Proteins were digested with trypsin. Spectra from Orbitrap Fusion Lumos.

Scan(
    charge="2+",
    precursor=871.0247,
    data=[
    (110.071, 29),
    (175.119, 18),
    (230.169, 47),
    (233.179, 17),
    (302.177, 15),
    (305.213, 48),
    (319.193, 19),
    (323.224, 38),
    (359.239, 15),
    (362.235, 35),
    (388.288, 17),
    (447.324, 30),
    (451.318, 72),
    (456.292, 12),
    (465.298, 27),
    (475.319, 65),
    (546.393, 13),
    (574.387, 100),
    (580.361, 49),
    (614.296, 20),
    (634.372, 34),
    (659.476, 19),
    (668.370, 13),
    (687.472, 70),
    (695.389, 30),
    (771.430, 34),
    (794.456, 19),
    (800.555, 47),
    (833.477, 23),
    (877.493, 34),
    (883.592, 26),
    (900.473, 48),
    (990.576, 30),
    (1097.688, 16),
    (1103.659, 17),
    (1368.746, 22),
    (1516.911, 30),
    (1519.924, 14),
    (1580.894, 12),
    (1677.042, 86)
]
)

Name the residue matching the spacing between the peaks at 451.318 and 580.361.
The observed gap, 129.043, agrees with the residue mass of glutamate (E), 129.043.

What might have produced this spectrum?
(tmtpro)-GIVILM(ox)VDEK(tmtpro)
Probability correct: 0.99
Alternative assignments: none close

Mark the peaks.
305.213 is intact tag | 362.235 is b1 | 447.324 is a2 | 451.318 is y1 | 475.319 is b2 | 546.393 is a3 | 574.387 is b3 | 580.361 is y2 | 659.476 is a4 | 687.472 is b4 | 695.389 is y3 | 794.456 is y4 | 800.555 is b5 | 877.493 is y5-64 | 883.592 is b6-64 | 990.576 is y6-64 | 1097.688 is b8-64 | 1103.659 is y7-64

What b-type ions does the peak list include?
b1, b2, b3, b4 and b5.